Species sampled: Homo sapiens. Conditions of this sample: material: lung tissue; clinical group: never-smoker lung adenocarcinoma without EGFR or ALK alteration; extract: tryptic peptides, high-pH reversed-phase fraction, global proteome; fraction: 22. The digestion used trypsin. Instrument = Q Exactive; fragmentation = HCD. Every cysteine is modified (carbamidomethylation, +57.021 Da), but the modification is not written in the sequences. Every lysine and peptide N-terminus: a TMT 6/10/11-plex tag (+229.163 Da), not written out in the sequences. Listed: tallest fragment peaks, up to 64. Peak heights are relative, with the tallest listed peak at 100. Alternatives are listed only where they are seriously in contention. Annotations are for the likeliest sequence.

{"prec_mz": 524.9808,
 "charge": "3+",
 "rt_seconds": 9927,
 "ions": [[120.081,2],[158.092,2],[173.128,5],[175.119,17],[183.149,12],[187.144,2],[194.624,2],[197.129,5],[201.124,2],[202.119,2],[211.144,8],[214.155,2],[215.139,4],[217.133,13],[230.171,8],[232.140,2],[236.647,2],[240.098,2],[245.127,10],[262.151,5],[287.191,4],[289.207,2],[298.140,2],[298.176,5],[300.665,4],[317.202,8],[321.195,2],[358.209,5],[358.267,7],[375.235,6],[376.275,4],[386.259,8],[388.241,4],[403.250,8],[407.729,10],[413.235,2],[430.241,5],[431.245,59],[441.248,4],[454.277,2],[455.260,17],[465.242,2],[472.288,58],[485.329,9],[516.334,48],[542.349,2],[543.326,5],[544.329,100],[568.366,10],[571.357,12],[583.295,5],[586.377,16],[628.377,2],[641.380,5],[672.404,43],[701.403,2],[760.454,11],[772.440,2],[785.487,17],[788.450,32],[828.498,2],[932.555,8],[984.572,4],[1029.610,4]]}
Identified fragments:
175.119 → y1 +R
262.151 → y2 +S
375.235 → y3 +L
472.288 → y4 +P
236.647 → y4 2+
571.357 → y5 +V
672.404 → y6 +T
785.487 → y7 +I
932.555 → y8 +F
1029.610 → y9 +P
317.202 → b1 +S
431.245 → b2 +N
544.329 → b3 +I
641.380 → b4 +P
788.450 → b5 +F
158.092 → y1-NH3
245.127 → y2-NH3
358.209 → y3-NH3
454.277 → y4-H2O
455.260 → y4-NH3
413.235 → b2-H2O
984.572 → b7-H2O
289.207 → a1
403.250 → a2
516.334 → a3
760.454 → a5
173.128 → int(TV-CO)
183.149 → int(IP-CO)
187.144 → int(IT-CO)
197.129 → int(VP)
201.124 → int(TV)
211.144 → int(IP)
215.139 → int(IT)
298.176 → int(TVP)
120.081 → immonium F
230.171 → intact tag
Top candidate: SNIPFITVPLSR
Posterior probability: 99%
Competing matches: none
Mods: only the fixed ones; Monoisotopic mass: 1571.9238 Da; Error: -2.1 ppm; Share of listed intensity explained: 80%; Organism: Homo sapiens; Neutral mass: 1571.921 Da; Peptide ends: one end was not made by the enzyme; Order taken from the database: none